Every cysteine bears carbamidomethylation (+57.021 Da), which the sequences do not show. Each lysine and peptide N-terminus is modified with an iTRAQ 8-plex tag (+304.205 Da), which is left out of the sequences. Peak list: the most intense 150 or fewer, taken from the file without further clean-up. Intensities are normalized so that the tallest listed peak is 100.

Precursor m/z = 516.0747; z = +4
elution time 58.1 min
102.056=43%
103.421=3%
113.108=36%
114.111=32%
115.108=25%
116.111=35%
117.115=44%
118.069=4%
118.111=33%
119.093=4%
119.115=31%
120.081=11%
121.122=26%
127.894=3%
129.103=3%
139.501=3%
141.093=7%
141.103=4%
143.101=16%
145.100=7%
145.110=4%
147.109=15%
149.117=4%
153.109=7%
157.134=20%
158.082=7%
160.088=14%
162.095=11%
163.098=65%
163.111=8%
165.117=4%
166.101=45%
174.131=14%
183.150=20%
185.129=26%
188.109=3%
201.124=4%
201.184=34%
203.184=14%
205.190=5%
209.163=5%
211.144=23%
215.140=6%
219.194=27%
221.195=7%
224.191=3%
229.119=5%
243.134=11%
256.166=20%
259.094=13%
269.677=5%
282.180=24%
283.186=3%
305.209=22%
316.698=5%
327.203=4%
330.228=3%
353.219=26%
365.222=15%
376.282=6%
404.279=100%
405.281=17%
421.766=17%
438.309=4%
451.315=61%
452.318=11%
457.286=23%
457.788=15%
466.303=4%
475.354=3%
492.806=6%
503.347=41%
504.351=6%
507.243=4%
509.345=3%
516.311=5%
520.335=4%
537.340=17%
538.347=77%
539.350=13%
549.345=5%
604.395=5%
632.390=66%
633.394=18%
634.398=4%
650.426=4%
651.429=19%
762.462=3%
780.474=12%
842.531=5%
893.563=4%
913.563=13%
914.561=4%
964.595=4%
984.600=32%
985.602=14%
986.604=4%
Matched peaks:
451.315 y1
538.347 y2
269.677 y2(2+)
651.429 y3
780.474 y4
893.563 y5
964.595 y6
404.279 b1
503.347 b2
632.390 b3
842.531 b5
913.563 b6
984.600 b7
520.335 y2-18
762.462 y4-18
376.282 a1
475.354 a2
604.395 a3
256.166 LAA internal
282.180 PLA internal
327.203 AAIA internal
353.219 PLAA internal
466.303 PLAAI internal
537.340 PLAAIA internal
102.056 immonium E
305.209 whole tag
113.108 reporter
114.111 reporter
115.108 reporter
116.111 reporter
117.115 reporter
118.111 reporter
119.115 reporter
121.122 reporter
283.186 PLA internal isotope
405.281 b1 isotope
452.318 y1 isotope
504.351 b2 isotope
539.350 y2 isotope
633.394 b3 isotope
634.398 b3 2nd isotope
914.561 b6 isotope
985.602 b7 isotope
986.604 b7 2nd isotope
Rank 1: VVEPLAAIALELSK
Confidence in the match: firm, 99%
PTMs: only the fixed ones | Intensity explained: 62% | Residues the ladder does not order: P4-L5

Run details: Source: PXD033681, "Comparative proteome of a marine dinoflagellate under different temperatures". The sample material stems from Prorocentrum donghaiense. The study asks how temperature changes the proteome of the marine dinoflagellate Prorocentrum donghaiense. Cultures were acclimated semi-continuously at 19, 22, 25 and 28 °C, and two biological replicates per temperature were combined in one iTRAQ 8-plex set that was fractionated before LC-MS/MS. Trizol protein extraction, reduction/alkylation, trypsin digestion, C18 desalting, iTRAQ 8-plex labelling, high-pH reversed-phase fractionation, nano-LC-MS/MS on a Q Exactive. Conditions of this sample: material: cells; medium: K medium in filtered seawater (30 psu); itraq mix: 19, 22, 25 and 28 °C, two biological replicates each. The proteins were cleaved with trypsin. Instrument used: Q Exactive. Fragmentation used: HCD.